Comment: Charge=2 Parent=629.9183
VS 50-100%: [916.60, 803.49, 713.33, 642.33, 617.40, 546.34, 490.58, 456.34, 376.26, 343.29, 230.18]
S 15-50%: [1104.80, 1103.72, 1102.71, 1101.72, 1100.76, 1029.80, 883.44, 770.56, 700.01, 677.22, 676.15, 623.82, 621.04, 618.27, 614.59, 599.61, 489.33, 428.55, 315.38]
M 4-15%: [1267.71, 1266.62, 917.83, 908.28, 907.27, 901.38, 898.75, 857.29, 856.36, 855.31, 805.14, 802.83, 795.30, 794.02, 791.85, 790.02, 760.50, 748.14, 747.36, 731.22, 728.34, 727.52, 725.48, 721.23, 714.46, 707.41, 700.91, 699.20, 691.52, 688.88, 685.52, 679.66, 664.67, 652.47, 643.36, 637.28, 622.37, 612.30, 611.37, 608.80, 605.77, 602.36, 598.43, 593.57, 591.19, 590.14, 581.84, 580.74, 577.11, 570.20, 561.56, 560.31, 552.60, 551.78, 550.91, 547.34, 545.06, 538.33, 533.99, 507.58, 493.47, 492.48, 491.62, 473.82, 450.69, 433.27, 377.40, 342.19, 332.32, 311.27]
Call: [TMT6plex]-ILWAGIK[TMT6plex]
Probability correct: 0.99
Modified residues: a TMT 6/10/11-plex tag on the N-terminus and a TMT 6/10/11-plex tag on K7 | Explained intensity: 50% | Protein match: Isocitrate dehydrogenase [NADP] (PAPYR_1538, A0ABQ8USP9) | Taxon: Paratrimastix pyriformis | Observed mass: 1257.822 Da
Fragment assignments:
mz,ion
376.26,y1
489.33,y2
546.34,y3
617.40,y4
803.49,y5
916.60,y6
343.29,b1
456.34,b2
642.33,b3
713.33,b4
770.56,b5
883.44,b6
315.38,a1
621.04,p-H2O²⁺
377.40,y1 13C
547.34,y3 13C
618.27,y4 13C
643.36,b3 13C
714.46,b4 13C

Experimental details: This one is from Paratrimastix pyriformis. Protease: trypsin. Fragment spectra were generated by CID and measured on Orbitrap Fusion. Fragment tolerance: 0.5 m/z.